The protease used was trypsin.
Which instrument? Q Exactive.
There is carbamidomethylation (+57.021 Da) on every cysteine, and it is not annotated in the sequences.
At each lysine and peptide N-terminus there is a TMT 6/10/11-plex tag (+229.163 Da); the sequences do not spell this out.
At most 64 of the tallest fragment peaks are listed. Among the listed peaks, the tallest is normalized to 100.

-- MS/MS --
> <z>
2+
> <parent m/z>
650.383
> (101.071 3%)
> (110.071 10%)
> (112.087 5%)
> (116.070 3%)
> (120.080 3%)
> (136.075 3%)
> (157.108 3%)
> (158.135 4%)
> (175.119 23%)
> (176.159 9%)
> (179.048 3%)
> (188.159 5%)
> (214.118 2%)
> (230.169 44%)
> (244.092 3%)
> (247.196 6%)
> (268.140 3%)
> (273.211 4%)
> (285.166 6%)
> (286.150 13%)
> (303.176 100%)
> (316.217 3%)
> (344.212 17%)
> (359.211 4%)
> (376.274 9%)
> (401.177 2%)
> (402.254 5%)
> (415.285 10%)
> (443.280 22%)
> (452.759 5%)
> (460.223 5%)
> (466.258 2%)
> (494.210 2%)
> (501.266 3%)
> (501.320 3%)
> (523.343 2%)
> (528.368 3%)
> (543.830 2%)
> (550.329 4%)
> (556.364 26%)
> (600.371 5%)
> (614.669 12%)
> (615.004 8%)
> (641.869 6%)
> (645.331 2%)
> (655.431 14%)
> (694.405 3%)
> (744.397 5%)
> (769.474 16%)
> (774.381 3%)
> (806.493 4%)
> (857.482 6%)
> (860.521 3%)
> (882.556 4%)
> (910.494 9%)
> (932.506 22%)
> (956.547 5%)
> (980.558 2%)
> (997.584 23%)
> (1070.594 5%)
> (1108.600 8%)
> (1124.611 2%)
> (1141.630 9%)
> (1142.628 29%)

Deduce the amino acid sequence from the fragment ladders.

Precursor record: m/z 650.383 | charge 2+ | neutral mass 1298.751 Da.

The y series goes from the C-terminus, and its starting value is water plus a proton (19.018):
y1 175.119: +156.101 = R
y2 303.176: +128.057 = Q
y ion 645.331: +342.155 = residues not identified by this step
y ion 744.397: +99.066 = V
y ion 857.482: +113.085 = L/I
y ion 956.547: +99.065 = V
Remaining mass between the last y ion and MH+: 343.21 = N with the terminal +229.16

Stepping through the b ions from the N-terminus, beginning from a proton (1.007):
b1 344.212: +343.205 = N with the terminal +229.16
b2 443.280: +99.068 = V
b3 556.364: +113.084 = L/I
b4 655.431: +99.067 = V
b5 769.474: +114.043 = N
b6 882.556: +113.082 = L/I
b7 997.584: +115.028 = D
Final b -> MH+ less water: 284.16 = a mass that would fit Q + R

It matches NVIVNIDQR, which is 1298.751 Da by calculation. The steps do not tell L from I, so the letters chosen there are not shown by the ladders.

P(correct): 99%
Matched peaks: 175.119 y1 | 303.176 y2 | 645.331 y5 | 744.397 y6 | 857.482 y7 | 956.547 y8 | 344.212 b1 | 443.280 b2 | 556.364 b3 | 655.431 b4 | 769.474 b5 | 882.556 b6 | 997.584 b7 | 157.108 y1-H2O | 285.166 y2-H2O | 286.150 y2-NH3 | 401.177 y3-NH3 | 980.558 b7-NH3 | 316.217 a1 | 415.285 a2 | 528.368 a3 | 641.869 p-NH3++ | 214.118 internal VN | 244.092 internal DQ | 101.071 imm(Q) | 112.087 imm(R-NH3) | 230.169 cleaved tag